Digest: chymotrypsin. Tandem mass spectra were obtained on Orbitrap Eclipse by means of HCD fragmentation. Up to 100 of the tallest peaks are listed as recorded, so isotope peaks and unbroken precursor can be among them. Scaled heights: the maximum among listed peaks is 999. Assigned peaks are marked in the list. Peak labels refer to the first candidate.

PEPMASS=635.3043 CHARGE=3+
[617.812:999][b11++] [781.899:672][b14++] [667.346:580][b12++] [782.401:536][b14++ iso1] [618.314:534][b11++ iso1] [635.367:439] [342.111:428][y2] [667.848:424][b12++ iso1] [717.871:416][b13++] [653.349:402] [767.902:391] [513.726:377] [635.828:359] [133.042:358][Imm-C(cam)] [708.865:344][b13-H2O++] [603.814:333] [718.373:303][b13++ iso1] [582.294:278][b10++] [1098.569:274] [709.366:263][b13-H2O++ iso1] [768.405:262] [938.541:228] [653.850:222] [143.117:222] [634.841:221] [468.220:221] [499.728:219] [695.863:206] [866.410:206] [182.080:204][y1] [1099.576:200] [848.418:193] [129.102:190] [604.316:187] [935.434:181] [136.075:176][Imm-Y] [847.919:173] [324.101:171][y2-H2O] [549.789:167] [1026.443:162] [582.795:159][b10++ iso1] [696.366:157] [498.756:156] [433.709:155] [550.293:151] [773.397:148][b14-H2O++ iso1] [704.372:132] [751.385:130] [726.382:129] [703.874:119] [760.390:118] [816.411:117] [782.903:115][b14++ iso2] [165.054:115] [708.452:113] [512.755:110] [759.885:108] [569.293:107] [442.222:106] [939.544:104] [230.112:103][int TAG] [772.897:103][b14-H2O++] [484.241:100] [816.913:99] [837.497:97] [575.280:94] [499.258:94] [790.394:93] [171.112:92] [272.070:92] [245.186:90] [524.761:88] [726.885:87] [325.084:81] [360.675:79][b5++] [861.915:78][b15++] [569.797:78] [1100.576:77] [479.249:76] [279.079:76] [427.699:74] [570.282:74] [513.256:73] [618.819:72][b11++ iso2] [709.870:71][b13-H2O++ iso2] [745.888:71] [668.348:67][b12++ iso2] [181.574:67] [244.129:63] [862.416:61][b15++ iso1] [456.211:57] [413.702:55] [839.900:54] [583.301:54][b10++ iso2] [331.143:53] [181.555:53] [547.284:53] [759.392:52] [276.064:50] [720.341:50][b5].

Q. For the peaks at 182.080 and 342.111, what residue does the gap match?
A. Delta = 160.031; match: cysteine (C) with carbamidomethylation (residue mass 160.031).

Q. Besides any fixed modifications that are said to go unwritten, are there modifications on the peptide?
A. Yep: carbamidomethylation on C15.

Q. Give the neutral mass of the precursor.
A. Result 1902.891 Da; calc: (m/z − 1.00728) × 3.

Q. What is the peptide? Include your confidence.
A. {"REYRDLTTAGAVTQC[Carbamidomethyl]Y": 0.99}

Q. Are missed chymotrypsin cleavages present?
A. 2, after Y3 and L6.

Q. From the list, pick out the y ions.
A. y1 and y2.